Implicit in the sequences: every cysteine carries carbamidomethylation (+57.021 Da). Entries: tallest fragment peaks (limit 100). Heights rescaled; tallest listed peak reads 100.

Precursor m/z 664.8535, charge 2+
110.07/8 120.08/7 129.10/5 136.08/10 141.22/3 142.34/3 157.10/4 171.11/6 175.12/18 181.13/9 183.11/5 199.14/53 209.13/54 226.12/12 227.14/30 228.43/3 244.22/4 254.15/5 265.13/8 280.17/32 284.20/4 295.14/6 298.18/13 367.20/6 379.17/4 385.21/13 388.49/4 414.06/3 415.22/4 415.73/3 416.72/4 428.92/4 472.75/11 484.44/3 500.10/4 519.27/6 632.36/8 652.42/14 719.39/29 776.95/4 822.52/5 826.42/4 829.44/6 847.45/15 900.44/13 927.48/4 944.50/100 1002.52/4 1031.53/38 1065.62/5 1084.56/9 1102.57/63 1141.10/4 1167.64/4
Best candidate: (+26)-VTASPQSLCALR (confidence 85%)
Theoretical neutral mass: 1327.6918 Da; Protein match: Alpha-2-macroglobulin (A2M, Q7SIH1); Protein positions: 587-598; Taxon: Bos taurus
Annotated peaks:
175.12  y1
519.27  y4
632.36  y5
719.39  y6
847.45  y7
944.50  y8
472.75  y8(2+)
1031.53  y9
1102.57  y10
227.14  b2
298.18  b3
385.21  b4
829.44  y7-18
415.22  y7-18(2+)
927.48  y8-17
1084.56  y10-18
209.13  b2-18
280.17  b3-18
367.20  b4-18
199.14  a2
226.12  internal-PQ

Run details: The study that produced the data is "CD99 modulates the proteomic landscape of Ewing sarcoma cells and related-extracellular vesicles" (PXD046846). The sample originates from Homo sapiens. Experimental condition: strain: TC-71; material: extracellular vesicles from cell culture medium; health: Ewing sarcoma; medium: IMDM with 10% vesicle-depleted fetal bovine serum; time: 24 h conditioning; extract: RIPA lysate, tryptic digest. Digested with trypsin. Mass spectrometer used: Q Exactive.